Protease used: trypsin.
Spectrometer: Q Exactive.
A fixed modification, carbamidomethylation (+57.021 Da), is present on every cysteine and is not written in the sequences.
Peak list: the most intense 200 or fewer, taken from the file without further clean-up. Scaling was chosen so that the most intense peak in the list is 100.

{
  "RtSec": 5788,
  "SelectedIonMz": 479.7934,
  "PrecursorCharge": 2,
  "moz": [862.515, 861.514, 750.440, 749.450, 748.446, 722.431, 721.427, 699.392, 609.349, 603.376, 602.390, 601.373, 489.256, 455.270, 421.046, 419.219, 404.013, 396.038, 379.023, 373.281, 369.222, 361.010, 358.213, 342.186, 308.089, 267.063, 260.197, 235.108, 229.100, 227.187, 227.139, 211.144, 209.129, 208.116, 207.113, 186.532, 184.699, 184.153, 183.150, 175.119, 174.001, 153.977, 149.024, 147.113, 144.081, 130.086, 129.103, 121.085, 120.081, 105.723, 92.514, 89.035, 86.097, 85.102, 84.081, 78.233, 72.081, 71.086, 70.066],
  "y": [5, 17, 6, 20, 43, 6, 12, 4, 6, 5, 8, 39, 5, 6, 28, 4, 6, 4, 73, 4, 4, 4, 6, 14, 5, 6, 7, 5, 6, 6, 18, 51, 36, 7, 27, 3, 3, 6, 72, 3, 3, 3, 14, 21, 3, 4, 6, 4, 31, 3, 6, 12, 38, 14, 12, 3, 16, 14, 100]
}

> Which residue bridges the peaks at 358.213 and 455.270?
Difference 97.057, in line with proline (P) (residue mass 97.053).

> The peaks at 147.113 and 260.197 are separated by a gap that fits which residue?
Subtraction gives 113.084, which matches the residue mass of leucine or isoleucine (L/I) (113.084).

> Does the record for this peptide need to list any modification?
No, nothing to report.

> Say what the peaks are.
imm(P) 70.066
imm(K-17) 84.081
imm(L/I) 86.097
imm(F) 120.081
imm(F) 13C 121.085
y1-18 129.103
y1-17 130.086
y1 147.113
a2 183.150
a2 13C 184.153
b2 211.144
int PM 229.100
y2 260.197
int PML 342.186
b3 358.213
y3 373.281
b4 455.270
int LFPM 489.256
y5 601.373
b6 699.392
y6 748.446
y6 13C 749.450

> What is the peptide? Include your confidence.
PLFPMLLK - 99%

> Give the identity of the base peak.
The annotation at m/z 70.066 is imm(P), which stands for the immonium ion of proline.